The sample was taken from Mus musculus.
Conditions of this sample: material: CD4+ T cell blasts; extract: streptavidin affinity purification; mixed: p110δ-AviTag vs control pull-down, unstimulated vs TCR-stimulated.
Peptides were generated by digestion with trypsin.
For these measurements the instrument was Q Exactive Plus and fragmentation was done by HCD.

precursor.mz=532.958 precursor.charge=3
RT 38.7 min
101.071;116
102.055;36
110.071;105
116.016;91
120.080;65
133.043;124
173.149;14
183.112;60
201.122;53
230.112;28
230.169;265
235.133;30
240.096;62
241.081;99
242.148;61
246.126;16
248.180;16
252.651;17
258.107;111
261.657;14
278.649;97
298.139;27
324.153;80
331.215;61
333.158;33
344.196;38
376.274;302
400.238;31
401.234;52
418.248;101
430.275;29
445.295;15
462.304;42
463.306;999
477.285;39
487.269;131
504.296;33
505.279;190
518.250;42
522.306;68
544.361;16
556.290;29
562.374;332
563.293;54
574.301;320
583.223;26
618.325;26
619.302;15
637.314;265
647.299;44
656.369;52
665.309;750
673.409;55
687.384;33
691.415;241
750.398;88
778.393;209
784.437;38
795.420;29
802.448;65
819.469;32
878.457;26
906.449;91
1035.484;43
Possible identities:
1) (tmt)-TSSC(cam)LQEVSK(tmt) (high)
Modifications: a TMT 6/10/11-plex tag on the N-terminus, carbamidomethylation on C4 and a TMT 6/10/11-plex tag on K10 | Share of listed intensity explained: 75% | Bond coverage: 9 of 9 | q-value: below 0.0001 | Organism: Mus musculus | Neutral mass: 1595.852 Da
Fragment annotation:
463.306	y_2
665.309	b_4
562.374	y_3
376.274	y_1
637.314	a_4
230.169	cleaved tag
691.415	y_4
778.393	b_5
505.279	b_3
487.269	b_3-H2O
133.043	imm C(cam)
101.071	imm Q
258.107	int(QE)
418.248	b_2
906.449	b_6
750.398	a_5
802.448	y_5-NH3
240.096	int(QE-H2O)
242.148	int(LQ)
331.215	b_1
673.409	y_4-H2O
401.234	y_5-H2O 2+
647.299	b_4-H2O
1035.484	b_7
477.285	a_3
102.055	imm E
819.469	y_5
400.238	b_2-H2O
230.112	int(QE-CO)
878.457	a_6
544.361	y_3-H2O
445.295	y_2-H2O